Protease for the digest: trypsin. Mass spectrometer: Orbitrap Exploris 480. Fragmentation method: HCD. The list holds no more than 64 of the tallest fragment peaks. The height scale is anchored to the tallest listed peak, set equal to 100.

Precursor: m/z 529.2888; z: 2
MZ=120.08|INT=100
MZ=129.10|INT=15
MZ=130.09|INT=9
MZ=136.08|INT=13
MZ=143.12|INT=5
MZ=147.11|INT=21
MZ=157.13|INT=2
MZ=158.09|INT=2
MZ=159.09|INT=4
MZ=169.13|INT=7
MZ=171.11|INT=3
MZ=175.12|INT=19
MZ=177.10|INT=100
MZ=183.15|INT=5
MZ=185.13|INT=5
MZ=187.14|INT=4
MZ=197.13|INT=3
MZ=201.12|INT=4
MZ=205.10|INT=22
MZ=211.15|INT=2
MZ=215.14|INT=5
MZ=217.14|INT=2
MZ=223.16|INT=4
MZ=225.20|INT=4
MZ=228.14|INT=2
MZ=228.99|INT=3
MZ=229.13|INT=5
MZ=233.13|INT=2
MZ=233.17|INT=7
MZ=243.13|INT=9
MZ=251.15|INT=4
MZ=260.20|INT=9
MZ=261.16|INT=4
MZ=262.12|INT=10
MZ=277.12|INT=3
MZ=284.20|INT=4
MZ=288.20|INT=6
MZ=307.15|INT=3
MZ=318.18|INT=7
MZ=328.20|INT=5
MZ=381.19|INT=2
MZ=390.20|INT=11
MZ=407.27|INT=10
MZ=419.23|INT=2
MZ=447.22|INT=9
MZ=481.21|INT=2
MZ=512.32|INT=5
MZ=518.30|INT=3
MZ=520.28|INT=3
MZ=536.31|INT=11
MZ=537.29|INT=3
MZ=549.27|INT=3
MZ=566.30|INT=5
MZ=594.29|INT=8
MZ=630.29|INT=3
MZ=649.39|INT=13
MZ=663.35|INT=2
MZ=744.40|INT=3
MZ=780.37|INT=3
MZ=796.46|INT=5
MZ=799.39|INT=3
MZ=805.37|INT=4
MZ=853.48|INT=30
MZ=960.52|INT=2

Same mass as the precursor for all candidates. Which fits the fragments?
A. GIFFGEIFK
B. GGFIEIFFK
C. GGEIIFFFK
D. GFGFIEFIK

GFGFIEFIK, listed as D. b and y ions matched in the spectrum: 5 for A, 3 for B, 1 for C and 9 for D.

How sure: high
Fragment assignments: 147.11 [y1+], 260.20 [y2+], 407.27 [y3+], 536.31 [y4+], 649.39 [y5+], 796.46 [y6+], 853.48 [y7+], 205.10 [b2+], 262.12 [b3+], 129.10 [y1-H2O+], 130.09 [y1-NH3+], 518.30 [y4-H2O+], 780.37 [b7-H2O+], 177.10 [a2+], 520.28 [parent-H2O++], 215.14 [IE-CO internal], 233.17 [FI-CO internal], 243.13 [IE internal], 261.16 [FI internal], 277.12 [EF internal], 318.18 [GFI internal], 390.20 [FIE internal], 447.22 [GFIE internal], 120.08 [immonium F]